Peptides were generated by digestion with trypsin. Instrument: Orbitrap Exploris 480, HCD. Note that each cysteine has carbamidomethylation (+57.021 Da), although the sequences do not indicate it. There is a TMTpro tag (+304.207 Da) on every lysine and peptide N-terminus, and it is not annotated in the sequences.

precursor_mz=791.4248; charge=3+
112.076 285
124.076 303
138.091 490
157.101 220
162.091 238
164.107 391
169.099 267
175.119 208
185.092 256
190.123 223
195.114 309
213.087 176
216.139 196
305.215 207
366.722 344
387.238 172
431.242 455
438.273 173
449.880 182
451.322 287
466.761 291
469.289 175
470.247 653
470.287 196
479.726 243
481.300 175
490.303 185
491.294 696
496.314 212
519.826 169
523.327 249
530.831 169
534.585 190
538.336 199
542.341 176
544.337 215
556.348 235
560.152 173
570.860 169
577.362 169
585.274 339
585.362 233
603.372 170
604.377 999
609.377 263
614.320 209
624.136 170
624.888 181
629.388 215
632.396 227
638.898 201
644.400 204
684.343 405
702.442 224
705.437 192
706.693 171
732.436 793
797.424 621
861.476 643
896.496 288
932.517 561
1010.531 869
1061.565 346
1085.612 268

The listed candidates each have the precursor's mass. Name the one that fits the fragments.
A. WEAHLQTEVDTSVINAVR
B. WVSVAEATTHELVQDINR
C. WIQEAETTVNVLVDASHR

WIQEAETTVNVLVDASHR, candidate C. Number of matched b and y ions: 2 for A, 2 for B and 13 for C.

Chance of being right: 0.99
Fragment ions:
m/z 175.119: y1
m/z 470.247: y4
m/z 585.274: y5
m/z 684.343: y6
m/z 797.424: y7
m/z 896.496: y8
m/z 1010.531: y9
m/z 491.294: b1
m/z 604.377: b2
m/z 732.436: b3
m/z 861.476: b4
m/z 932.517: b5
m/z 1061.565: b6
m/z 305.215: whole tag